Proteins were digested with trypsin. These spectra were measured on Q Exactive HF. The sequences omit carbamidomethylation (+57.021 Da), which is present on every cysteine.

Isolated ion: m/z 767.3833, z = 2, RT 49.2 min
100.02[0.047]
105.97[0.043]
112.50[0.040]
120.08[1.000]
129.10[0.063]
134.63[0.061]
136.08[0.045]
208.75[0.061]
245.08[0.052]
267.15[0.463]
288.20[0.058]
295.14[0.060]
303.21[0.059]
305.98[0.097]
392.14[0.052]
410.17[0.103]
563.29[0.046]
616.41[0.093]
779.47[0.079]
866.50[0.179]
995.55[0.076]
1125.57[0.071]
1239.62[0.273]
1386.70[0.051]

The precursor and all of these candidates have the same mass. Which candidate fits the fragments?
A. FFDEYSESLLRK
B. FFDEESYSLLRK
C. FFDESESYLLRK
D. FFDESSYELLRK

Answer B: FFDEESYSLLRK. The counts of b and y ions that match are 7 for A, 9 for B, 7 for C and 6 for D.

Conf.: 0.99
Peak assignments: [(120.08, "imm(F)"), (129.10, "y1-H2O"), (136.08, "imm(Y)"), (245.08, "internal DE"), (267.15, "a2"), (295.14, "b2"), (303.21, "y2"), (392.14, "internal FDE"), (410.17, "b3"), (616.41, "y5"), (779.47, "y6"), (866.50, "y7"), (995.55, "y8"), (1239.62, "y10"), (1386.70, "y11")]